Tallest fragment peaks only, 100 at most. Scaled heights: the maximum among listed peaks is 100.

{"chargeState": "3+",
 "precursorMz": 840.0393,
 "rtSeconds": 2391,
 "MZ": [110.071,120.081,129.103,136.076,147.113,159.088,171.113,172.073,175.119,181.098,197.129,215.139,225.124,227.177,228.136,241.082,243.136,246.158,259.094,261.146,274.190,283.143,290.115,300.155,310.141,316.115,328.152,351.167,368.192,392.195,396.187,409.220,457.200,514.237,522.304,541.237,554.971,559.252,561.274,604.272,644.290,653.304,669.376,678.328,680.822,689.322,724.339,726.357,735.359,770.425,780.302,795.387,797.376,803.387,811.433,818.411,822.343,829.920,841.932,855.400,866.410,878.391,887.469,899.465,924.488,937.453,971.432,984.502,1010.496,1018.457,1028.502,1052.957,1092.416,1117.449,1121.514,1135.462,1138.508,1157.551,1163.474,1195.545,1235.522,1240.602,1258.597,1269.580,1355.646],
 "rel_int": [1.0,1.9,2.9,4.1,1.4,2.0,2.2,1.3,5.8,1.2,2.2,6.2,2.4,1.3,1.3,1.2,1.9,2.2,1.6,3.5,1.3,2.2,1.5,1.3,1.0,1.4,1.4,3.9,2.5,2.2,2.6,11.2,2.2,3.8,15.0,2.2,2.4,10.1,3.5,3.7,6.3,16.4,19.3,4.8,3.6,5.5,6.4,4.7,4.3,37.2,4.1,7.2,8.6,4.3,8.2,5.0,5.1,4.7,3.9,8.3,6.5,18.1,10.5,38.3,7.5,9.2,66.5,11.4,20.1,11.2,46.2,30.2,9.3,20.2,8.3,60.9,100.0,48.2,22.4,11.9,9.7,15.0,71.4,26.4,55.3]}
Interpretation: ELGNYGEYSGAPTEEETFLYAR, carrying a sodium ion in place of a proton (+21.982 Da) at an undetermined site [90%]
Protein: ATP citrate synthase (PPAR00522_LOCUS18302, A0A6U0YAY1)
Peak labels:
1138.508 → y20 2+
1258.597 → y10
971.432 → y17 2+
1135.462 → a11
1355.646 → y11
1157.551 → y9
1028.502 → y8
899.465 → y7
770.425 → y6
1052.957 → y18 2+
1163.474 → b11
1010.496 → y8-H2O
669.376 → y5
1240.602 → y10-H2O
522.304 → y4
409.220 → y3
559.252 → b5-H2O
1092.416 → b10
215.139 → a2
175.119 → y1
678.328 → y11 2+
136.076 → Imm-Y
396.187 → b4-H2O
225.124 → b2-H2O
171.113 → int(LG)
392.195 → y3-NH3
246.158 → y2
120.081 → Imm-F
243.136 → b2
259.094 → int(EE)
328.152 → int(PTE)
300.155 → b3
172.073 → int(GN)
241.082 → int(EE-H2O)
310.141 → int(PTE-H2O)

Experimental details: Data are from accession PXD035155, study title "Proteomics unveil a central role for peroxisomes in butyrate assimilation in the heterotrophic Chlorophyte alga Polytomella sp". Sample from Polytomella sp. SAG 198.80. Sample conditions: strain: SAG 198.80; material: cells; medium: HBP medium with butyrate (1 gC/L); time: exponential growth phase. Enzymatic digestion was performed using trypsin. Measurements were performed with Q Exactive HF as the instrument.